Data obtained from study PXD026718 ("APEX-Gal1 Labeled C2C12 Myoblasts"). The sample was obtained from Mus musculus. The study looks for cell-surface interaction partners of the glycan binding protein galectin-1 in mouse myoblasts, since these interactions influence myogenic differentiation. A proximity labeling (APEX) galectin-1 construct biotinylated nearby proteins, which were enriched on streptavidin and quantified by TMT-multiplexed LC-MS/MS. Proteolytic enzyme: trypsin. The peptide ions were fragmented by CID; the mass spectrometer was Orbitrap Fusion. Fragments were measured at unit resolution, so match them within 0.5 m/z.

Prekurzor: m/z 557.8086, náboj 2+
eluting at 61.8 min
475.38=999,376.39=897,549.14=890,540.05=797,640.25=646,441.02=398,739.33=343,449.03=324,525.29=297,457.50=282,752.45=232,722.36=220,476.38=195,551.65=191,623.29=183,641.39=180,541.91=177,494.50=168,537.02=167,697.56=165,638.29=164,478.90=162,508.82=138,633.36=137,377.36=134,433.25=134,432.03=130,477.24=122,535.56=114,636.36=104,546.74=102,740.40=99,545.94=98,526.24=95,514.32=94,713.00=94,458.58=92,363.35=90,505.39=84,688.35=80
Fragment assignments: 376.39 y1, 475.38 y2, 638.29 y3, 752.45 y4, 441.02 y5^2, 640.25 b5, 739.33 b6, 623.29 b5-NH3, 722.36 b6-NH3, 549.14 prec-H2O^2, 377.36 y1 iso1, 476.38 y2 iso1, 641.39 b5 iso1, 740.40 b6 iso1
Possible peptides: {"AYQNYVK[+229.1629]": 0.98}
PTMs: a TMT 6/10/11-plex tag on K7; Calculated monoisotopic mass: 1113.6021 Da; Mass error: +0.4 ppm; Matched intensity: 56%; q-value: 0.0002; Organism: Mus musculus; Residues whose order the peaks leave open: A1-Y2